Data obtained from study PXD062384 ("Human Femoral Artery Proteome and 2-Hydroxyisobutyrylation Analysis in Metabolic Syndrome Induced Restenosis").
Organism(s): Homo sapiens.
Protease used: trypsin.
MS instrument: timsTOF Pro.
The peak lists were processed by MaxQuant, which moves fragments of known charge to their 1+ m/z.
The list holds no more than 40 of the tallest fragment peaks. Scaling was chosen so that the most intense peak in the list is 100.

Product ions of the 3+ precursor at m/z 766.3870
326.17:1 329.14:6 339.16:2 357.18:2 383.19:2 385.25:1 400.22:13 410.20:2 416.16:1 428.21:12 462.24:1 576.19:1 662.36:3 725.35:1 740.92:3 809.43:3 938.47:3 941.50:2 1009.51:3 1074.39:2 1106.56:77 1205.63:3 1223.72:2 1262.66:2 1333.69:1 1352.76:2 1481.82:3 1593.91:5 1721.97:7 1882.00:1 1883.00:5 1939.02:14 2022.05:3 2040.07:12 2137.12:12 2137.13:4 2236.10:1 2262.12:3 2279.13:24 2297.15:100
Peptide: C[Carbamidomethyl]PTGC[Carbamidomethyl]QLQEALLQQERPIR
Confidence: 99%
Elemental formula: C95H161N31O31S2 | Error: -1.1 ppm | Intensity explained: 48% | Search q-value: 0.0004 | Protein match: Fibrinogen beta chain (FGB, P02675) | Location: 106-124 | Observed mass: 2296.139 Da | Cleavage: one end was not made by the enzyme | Residues whose order the peaks leave open: A10-R16, P17-R19
Peaks accounted for: y3 385.25, b4 416.16, b5 576.19, y12++ 740.92, y15++ 941.50, y10 1223.72, y11 1352.76, y13 1593.91, y14 1721.97, y15 1882.00, y16 1939.02, y17-H2O 2022.05, y17 2040.07, y18 2137.12, parent 2297.15